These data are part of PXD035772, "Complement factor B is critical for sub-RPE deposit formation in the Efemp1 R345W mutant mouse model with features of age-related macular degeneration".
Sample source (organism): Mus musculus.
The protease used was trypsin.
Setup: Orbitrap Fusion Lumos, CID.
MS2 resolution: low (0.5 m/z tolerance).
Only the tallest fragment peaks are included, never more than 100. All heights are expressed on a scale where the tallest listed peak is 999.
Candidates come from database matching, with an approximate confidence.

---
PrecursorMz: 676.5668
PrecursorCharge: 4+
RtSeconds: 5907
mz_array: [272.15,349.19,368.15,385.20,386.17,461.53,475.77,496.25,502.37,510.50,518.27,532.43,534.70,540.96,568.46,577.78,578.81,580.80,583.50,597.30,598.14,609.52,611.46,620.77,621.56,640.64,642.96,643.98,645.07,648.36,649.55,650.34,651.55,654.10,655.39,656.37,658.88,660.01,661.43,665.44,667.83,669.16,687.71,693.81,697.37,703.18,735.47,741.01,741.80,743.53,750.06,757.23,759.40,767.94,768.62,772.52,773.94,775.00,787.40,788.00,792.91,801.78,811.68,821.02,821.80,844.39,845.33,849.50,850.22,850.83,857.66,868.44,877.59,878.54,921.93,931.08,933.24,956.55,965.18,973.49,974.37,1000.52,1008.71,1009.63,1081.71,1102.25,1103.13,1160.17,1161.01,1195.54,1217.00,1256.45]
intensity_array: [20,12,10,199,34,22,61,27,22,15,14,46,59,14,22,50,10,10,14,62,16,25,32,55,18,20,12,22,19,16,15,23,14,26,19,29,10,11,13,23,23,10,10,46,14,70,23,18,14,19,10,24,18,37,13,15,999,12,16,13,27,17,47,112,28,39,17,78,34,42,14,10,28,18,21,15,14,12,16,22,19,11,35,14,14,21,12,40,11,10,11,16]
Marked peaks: y2 272.15, y3 385.20, y5 597.30, y6 757.23, y7 844.39, y8 973.49, y14++ 821.02, y15++ 877.59, b5++ 475.77, b17++ 1160.17, b17+++ 773.94, y3 13C 386.17, y5 13C 598.14, y7 13C 845.33
Candidates:
1. [+229.1629]-DRC[+57.0215]C[+57.0215]ELPGLRDEESC[+57.0215]PDLPR (confident)
Mods: a TMT 6/10/11-plex tag on the N-terminus, carbamidomethylation on C3, carbamidomethylation on C4 and carbamidomethylation on C15 | Molecular formula: C106[13C]4H180N33[15N]O39S3 | Precursor error: -1.2 ppm | Share of listed intensity explained: 50% | Bonds covered: 8 of 19 | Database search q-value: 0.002 | Measured neutral mass: 2702.238 Da